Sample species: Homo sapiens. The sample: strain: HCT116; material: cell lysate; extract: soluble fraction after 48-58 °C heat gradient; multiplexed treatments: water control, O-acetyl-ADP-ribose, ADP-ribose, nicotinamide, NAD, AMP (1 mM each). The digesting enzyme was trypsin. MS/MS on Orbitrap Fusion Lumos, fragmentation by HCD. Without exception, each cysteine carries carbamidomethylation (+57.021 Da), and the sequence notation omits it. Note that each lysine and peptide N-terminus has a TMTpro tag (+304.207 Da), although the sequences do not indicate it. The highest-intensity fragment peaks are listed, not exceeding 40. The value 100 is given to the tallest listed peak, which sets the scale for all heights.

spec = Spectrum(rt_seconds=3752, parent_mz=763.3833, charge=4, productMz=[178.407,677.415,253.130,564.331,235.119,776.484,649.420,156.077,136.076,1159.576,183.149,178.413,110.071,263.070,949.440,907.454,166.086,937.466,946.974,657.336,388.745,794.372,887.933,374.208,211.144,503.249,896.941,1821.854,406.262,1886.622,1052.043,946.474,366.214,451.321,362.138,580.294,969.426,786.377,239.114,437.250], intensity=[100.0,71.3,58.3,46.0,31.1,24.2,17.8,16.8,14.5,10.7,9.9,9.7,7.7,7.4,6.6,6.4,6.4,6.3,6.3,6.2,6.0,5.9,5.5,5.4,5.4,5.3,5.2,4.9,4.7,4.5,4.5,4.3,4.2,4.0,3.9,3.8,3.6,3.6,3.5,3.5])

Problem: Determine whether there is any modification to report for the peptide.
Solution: Yes, it bears oxidation on M6.

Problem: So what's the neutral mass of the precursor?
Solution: First m/z − 1.00728, then × 4: 3049.504 Da.

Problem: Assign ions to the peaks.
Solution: 110.071 [Imm-H]; 136.076 [Imm-Y]; 156.077 [y1]; 183.149 [int. PI-CO]; 211.144 [int. PI]; 235.119 [y2-H2O]; 239.114 [int. TH]; 253.130 [y2]; 263.070 [int. M[Oxidation]D]; 362.138 [int. VM[Oxidation]D]; 366.214 [y3]; 374.208 [int. PIY]; 406.262 [b1]; 437.250 [y4]; 503.249 [int. PIYE]; 564.331 [b3]; 580.294 [y10 2+]; 649.420 [a4]; 657.336 [y6]; 677.415 [b4]; 776.484 [b5]; 786.377 [y7]; 887.933 [b15-H2O 2+]; 896.941 [b15 2+]; 937.466 [b16-H2O 2+]; 946.474 [b16 2+]; 946.974 [b16 2+ 13C]; 949.440 [y8]; 1159.576 [y10]

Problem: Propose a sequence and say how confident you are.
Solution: TTGIVM[Oxidation]DSGDGVTHTVPIYEGYALPH
ID confidence: 95%